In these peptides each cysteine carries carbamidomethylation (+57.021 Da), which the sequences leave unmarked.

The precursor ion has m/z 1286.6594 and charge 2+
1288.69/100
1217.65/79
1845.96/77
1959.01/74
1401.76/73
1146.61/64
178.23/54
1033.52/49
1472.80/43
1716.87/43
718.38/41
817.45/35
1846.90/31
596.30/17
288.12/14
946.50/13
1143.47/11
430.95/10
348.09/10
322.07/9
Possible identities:
* AATEGIAIEDEALAALSEVGANSTLR (prob. 0.90)
Chemical formula: C108H182N30O42
Error: +0.6 ppm
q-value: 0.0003
From protein: RuvB-like helicase (LOC113495045, A0A7E5VM91)
Observed mass: 2571.304 Da
Residues the ladder does not order: A1-A7, I8-E9, D10-E11, G20-R26
Fragment matches: 288.12 = internal TEG; 596.30 = b7-H2O; 718.38 = y7; 817.45 = y8; 946.50 = y9; 1033.52 = y10; 1146.61 = y11; 1217.65 = y12; 1288.69 = y13; 1401.76 = y14; 1472.80 = y15; 1716.87 = y17; 1959.01 = y19

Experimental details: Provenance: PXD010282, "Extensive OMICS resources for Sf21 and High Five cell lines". Species in the dataset: Spodoptera frugiperda and Trichoplusia ni. Experimental condition: strain: High Five; material: cells; extract: tryptic peptides, high pH reversed-phase prefractionated; method: MaxQuant Andromeda peak list, HCD FTMS. The sample was digested using trypsin. Fragments with a clear isotope pattern were recalculated as singly charged ions.